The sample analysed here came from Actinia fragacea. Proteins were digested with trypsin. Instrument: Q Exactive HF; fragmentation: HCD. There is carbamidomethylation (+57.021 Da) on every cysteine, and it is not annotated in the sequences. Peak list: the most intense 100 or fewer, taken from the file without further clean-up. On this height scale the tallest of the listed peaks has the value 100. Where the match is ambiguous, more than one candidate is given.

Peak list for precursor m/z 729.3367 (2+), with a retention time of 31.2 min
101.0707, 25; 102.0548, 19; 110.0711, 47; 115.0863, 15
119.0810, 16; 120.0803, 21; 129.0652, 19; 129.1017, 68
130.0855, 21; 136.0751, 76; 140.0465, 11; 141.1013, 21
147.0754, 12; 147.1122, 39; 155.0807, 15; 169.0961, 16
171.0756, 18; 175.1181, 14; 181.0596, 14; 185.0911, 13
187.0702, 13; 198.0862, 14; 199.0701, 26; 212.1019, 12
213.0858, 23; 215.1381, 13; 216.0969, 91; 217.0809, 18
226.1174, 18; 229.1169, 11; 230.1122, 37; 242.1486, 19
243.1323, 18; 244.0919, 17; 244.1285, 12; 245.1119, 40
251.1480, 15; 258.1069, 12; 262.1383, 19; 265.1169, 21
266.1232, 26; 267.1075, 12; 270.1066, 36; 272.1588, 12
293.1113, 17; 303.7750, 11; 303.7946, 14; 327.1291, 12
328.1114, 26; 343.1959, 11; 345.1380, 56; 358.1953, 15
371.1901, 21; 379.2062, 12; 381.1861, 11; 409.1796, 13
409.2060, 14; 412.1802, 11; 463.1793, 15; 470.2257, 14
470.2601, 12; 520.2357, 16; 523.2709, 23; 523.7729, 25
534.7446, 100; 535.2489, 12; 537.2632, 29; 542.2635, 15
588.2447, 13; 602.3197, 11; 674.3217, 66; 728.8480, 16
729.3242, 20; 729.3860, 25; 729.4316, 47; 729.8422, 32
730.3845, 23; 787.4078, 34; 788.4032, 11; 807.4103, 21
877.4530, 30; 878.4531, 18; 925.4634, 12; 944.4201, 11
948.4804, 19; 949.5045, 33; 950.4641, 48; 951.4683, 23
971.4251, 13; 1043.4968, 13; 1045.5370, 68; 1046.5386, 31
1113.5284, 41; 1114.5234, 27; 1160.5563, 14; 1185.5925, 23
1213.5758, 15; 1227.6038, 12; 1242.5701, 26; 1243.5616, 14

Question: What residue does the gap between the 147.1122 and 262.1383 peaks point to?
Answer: Delta = 115.0261; match: aspartate (D) (residue mass 115.0269).

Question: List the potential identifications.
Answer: TNEYYLHQFDK, probability 99%

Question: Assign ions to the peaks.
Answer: 101.07 is imm Q, 102.05 is imm E, 110.07 is imm H, 120.08 is imm F, 129.10 is y1-H2O, 130.09 is y1-NH3, 136.08 is imm Y, 147.11 is y1, 198.09 is b2-H2O, 199.07 is b2-NH3, 216.10 is b2, 244.13 is y2-H2O, 245.11 is y2-NH3, 262.14 is y2, 327.13 is b3-H2O, 328.11 is b3-NH3, 345.14 is b3, 379.21 is int. LHQ, 409.21 is y3, 520.24 is y4-NH3, 537.26 is y4, 674.32 is y5, 787.41 is y6, 950.46 is y7, 951.47 is y7+i, 1113.53 is y8, 1114.52 is y8+i, 1242.57 is y9

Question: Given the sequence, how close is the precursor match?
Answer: Error -2.4 ppm vs. calculated m/z 729.3384.

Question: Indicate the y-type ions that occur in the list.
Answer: y1, y2, y3, y4, y5, y6, y7, y8 and y9.

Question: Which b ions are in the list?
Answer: b2 and b3.

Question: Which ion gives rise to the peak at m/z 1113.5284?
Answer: m/z 1113.5284 = y8; the last 8 residues (YYLHQFDK), charge 1+.